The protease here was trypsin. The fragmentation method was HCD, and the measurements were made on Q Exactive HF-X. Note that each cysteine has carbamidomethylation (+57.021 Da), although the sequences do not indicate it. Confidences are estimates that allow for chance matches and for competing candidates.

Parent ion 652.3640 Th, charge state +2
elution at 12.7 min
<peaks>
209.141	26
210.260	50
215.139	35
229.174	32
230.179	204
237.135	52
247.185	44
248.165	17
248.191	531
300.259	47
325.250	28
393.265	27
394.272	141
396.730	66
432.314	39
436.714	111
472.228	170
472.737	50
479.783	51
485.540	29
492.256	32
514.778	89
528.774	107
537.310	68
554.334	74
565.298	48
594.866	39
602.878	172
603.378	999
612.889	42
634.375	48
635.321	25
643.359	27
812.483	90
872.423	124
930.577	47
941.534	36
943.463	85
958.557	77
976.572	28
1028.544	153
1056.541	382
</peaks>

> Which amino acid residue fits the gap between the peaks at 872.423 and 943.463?
The separation is 71.040, consistent with alanine (A) at residue mass 71.037.

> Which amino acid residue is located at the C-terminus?
K, that is, lysine.

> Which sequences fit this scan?
R(+6.02)R(+6.02)S(+79.97)PPADAIPK(+4.03) (98%)

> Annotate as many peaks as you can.
prec-H3PO4^2+ 603.378
y2 248.191
b9 1056.541
y2-H2O 230.179
b8^2+ 472.228
a9 1028.544
b3-H3PO4 394.272
b7 872.423
b7^2+ 436.714
b9^2+ 528.774
y8 812.483
b8 943.463
b9-H3PO4 958.557
b9-H3PO4^2+ 479.783
internal PPADAI 565.298
y4 432.314
b2 325.250
prec-H2O^2+ 643.359